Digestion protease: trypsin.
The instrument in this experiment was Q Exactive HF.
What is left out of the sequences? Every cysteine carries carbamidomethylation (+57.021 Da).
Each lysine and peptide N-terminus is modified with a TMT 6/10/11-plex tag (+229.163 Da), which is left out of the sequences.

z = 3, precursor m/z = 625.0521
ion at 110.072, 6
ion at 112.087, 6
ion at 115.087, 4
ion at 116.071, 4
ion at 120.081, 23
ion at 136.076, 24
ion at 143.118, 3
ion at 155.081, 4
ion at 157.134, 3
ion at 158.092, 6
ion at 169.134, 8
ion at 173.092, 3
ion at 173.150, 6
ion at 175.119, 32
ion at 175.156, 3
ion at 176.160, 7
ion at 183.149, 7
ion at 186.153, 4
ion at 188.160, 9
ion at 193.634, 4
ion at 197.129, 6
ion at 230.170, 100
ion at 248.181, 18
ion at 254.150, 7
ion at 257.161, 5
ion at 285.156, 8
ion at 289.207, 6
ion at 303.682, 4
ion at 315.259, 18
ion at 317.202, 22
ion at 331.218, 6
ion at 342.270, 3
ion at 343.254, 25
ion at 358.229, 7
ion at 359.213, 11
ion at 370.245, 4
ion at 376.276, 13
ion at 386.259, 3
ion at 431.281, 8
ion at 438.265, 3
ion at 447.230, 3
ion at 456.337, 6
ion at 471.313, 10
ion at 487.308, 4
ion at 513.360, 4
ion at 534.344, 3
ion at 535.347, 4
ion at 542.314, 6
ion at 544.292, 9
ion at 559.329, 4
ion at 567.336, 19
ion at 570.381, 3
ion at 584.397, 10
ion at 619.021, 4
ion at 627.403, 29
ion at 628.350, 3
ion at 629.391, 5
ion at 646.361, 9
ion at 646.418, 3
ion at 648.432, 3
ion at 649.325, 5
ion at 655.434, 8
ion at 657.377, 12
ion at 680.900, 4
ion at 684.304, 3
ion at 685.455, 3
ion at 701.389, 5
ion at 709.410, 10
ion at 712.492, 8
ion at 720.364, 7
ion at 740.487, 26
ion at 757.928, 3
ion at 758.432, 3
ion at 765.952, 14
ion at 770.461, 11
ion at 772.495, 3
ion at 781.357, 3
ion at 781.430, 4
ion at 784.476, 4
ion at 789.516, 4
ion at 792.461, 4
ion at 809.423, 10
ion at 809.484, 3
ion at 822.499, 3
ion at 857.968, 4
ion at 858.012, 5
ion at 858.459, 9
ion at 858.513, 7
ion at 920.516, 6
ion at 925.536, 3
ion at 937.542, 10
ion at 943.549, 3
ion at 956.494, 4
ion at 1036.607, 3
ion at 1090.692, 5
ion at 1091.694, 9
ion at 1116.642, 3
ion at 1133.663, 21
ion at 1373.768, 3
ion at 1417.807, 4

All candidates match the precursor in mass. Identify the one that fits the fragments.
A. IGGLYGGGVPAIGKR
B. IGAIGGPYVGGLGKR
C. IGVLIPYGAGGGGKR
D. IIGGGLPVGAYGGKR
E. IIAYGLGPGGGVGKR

D

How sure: confident, 99%
Marked peaks: 112.087 Imm-R-NH3, 136.076 Imm-Y, 158.092 y_1-NH3, 175.119 y_1, 230.170 intact tag, 254.150 int PVG, 285.156 int IGGG, 315.259 a_1, 343.254 b_1, 456.337 b_2, 513.360 b_3, 567.336 y_9 2+, 570.381 b_4, 627.403 b_5, 629.391 y_4-NH3, 646.418 y_4, 680.900 y_12 2+, 709.410 y_13 2+, 712.492 a_6, 740.487 b_6, 765.952 y_14 2+, 792.461 y_5-NH3, 809.484 y_5, 920.516 y_7-NH3, 937.542 y_7, 1036.607 y_8, 1116.642 y_9-NH3, 1133.663 y_9, 1417.807 y_13
Probably mixed in: QILAETGPLATTSANR, 3+, precursor 624.68. Ions: 447.230 y_4, 471.313 b_2, 584.397 b_3, 649.325 y_6, 655.434 b_4, 720.364 y_7, 784.476 b_5